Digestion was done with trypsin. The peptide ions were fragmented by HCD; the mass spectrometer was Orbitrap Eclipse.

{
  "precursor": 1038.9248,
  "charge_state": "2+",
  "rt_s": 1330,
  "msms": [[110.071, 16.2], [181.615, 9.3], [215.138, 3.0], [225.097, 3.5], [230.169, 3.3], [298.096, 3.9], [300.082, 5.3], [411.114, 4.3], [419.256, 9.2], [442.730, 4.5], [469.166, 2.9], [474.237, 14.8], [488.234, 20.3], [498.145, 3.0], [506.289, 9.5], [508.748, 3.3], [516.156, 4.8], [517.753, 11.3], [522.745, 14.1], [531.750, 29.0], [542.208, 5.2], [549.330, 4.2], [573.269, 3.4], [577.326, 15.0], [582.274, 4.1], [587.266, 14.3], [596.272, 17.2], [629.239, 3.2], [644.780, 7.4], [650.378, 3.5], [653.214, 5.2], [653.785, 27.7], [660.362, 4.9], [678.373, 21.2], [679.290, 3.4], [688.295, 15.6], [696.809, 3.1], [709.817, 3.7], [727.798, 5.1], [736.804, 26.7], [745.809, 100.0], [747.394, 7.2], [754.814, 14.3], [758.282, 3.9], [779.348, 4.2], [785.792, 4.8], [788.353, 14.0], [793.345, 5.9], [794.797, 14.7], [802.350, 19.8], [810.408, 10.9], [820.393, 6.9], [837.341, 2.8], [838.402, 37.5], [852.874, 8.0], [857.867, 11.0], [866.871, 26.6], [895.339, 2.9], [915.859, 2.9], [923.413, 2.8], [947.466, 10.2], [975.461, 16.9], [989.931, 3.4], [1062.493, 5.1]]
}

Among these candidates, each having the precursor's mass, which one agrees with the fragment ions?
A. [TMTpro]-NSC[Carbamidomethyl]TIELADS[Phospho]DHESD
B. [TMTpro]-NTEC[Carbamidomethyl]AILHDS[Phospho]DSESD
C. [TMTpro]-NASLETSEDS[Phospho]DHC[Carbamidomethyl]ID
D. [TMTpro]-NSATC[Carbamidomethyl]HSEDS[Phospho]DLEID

[TMTpro]-NSATC[Carbamidomethyl]HSEDS[Phospho]DLEID, candidate D. For the b and y ions, the match counts are 2 for A, 1 for B, 3 for C and 12 for D.

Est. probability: 0.95
Peak annotations: [(745.809, "b11-H3PO4++"), (838.402, "b5"), (531.750, "b7++"), (653.785, "b9++"), (866.871, "b13-H3PO4++"), (678.373, "b4"), (802.350, "b12-H3PO4++"), (596.272, "b8++"), (975.461, "b6"), (110.071, "H immonium"), (688.295, "b10-H3PO4++"), (577.326, "b3"), (794.797, "b11++"), (587.266, "b8-H2O++"), (522.745, "b7-H2O++"), (810.408, "a5"), (947.466, "a6"), (506.289, "b2"), (419.256, "b1"), (644.780, "b9-H2O++"), (820.393, "b5-H2O"), (1062.493, "b7"), (660.362, "b4-H2O"), (785.792, "b11-H2O++"), (549.330, "a3"), (298.096, "int(C[Carbamidomethyl]H)"), (225.097, "int(HS)"), (650.378, "a4"), (989.931, "parent-H3PO4++"), (469.166, "int(HSED)"), (915.859, "b13++"), (923.413, "b14-H3PO4++")]